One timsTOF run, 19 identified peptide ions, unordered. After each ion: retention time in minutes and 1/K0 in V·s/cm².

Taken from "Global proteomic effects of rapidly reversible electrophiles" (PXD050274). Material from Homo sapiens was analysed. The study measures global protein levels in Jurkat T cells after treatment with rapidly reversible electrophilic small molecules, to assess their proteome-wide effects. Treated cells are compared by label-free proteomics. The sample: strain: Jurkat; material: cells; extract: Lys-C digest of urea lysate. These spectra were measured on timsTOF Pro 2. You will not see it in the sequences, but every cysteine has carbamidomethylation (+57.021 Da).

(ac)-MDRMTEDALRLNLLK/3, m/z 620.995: 42.6 min, 1/K0 0.870
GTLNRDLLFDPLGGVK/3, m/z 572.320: 40.2 min, 1/K0 0.801
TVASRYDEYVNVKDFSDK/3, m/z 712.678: 29.2 min, 1/K0 0.925
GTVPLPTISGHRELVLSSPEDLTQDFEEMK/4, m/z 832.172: 42.7 min, 1/K0 0.878
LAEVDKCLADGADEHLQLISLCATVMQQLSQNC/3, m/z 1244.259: 48.1 min, 1/K0 1.164
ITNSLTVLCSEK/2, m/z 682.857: 30.3 min, 1/K0 0.954
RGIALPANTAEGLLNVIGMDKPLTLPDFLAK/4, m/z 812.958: 52.2 min, 1/K0 1.001
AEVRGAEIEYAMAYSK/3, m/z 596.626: 30.0 min, 1/K0 0.857
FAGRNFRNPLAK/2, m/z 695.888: 24.4 min, 1/K0 0.975
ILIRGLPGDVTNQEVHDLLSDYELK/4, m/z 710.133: 43.8 min, 1/K0 0.918
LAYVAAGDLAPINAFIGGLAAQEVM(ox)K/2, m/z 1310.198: 53.1 min, 1/K0 1.263
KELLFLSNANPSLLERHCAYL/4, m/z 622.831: 39.2 min, 1/K0 0.883
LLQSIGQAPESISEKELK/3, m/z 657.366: 30.9 min, 1/K0 0.922
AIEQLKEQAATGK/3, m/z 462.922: 19.6 min, 1/K0 0.729
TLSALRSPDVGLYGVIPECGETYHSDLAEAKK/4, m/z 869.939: 35.4 min, 1/K0 1.029
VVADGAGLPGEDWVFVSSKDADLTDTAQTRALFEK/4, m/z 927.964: 42.7 min, 1/K0 1.059
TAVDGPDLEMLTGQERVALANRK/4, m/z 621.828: 34.5 min, 1/K0 0.878
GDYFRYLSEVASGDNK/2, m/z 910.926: 37.0 min, 1/K0 1.105
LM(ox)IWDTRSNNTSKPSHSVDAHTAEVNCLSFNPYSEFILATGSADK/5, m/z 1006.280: 41.0 min, 1/K0 1.129